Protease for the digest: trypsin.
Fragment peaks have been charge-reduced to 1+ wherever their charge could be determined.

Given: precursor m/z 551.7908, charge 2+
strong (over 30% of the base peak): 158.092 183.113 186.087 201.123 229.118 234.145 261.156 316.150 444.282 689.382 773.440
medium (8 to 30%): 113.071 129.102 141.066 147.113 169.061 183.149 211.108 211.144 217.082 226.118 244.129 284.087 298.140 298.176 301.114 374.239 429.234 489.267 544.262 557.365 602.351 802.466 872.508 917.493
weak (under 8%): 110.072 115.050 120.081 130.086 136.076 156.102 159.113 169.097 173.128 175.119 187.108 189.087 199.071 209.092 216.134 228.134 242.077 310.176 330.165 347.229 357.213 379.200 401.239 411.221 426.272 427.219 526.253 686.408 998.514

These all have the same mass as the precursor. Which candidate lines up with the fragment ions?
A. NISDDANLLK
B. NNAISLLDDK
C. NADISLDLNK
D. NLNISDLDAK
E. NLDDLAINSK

Pick C, NADISLDLNK. Matched b and y fragment ions: 2 for A, 1 for B, 10 for C, 2 for D and 3 for E.

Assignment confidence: 99%
Annotated peaks: 129.10 -> y1-18; 130.09 -> y1-17; 147.11 -> y1; 158.09 -> a2; 169.06 -> b2-17; 186.09 -> b2; 244.13 -> y2-17; 261.16 -> y2; 284.09 -> b3-17; 298.14 -> int(DIS-18); 301.11 -> b3; 316.15 -> int(DIS); 357.21 -> y3-17; 374.24 -> y3; 429.23 -> int(DISL); 489.27 -> y4; 602.35 -> y5; 689.38 -> y6; 802.47 -> y7; 917.49 -> y8